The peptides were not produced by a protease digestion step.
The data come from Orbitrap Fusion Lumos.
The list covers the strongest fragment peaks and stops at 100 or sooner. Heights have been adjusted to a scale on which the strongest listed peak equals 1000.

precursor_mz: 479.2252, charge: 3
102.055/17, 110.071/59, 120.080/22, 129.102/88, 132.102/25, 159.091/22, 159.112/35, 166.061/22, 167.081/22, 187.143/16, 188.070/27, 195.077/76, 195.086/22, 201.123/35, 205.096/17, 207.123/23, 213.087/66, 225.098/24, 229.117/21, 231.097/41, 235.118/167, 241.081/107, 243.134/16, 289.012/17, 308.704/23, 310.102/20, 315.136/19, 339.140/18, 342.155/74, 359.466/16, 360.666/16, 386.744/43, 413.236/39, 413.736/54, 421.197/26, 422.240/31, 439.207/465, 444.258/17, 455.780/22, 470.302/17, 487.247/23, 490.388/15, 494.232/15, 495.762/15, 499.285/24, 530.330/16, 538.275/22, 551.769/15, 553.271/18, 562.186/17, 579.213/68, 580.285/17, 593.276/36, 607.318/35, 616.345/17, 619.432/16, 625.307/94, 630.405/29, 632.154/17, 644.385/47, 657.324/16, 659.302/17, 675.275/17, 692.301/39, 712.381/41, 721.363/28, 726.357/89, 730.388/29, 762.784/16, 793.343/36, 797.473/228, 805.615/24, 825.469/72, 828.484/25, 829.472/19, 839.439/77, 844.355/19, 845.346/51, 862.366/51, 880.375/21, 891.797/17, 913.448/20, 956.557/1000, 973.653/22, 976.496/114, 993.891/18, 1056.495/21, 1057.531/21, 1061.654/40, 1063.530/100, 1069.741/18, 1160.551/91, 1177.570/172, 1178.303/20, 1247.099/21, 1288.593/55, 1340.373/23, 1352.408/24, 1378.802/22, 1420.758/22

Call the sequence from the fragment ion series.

At charge 3+, a precursor m/z of 479.2252 gives a neutral mass of 1434.654 Da.

The y ions, taken from the C-terminus, build up from water plus a proton (19.018):
y1 205.096: +186.078 = W
y2 342.155: +137.059 = H
y3 439.207: +97.052 = P
y4 538.275: +99.068 = V
y5 625.307: +87.032 = S
y6 726.357: +101.050 = T
y7 839.439: +113.082 = L/I
y8 976.496: +137.057 = H
y9 1063.530: +87.034 = S
y10 1177.570: +114.040 = N
Subtracting the last y ion from MH+: 258.09 = a gap consistent with E + E

Together the steps give <gap 258.09>NSHLTSVPHW, with each open stretch written as its mass. Leu and Ile weigh the same, so both are written L.

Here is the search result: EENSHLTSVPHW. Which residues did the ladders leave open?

EE weighs 258.085, for the gap of 258.09.
Total: 1434.653 Da calculated, 1434.654 Da from the precursor.

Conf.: almost certain
What each peak is:
y1	205.096
y2	342.155
y3	439.207
y4	538.275
y5	625.307
y6	726.357
y7	839.439
y8	976.496
y9	1063.530
y10	1177.570
y3-H2O	421.197
y10-NH3	1160.551
y10-H2O(2+)	580.285
y11-H2O	1288.593
b2-H2O	241.081
b5-H2O	579.213
b6-H2O	692.301
b7-H2O	793.343
b8-H2O	880.375
a1	102.055
a2	231.097
int. NSH	339.140
imm(H)	110.071
imm(W)	159.091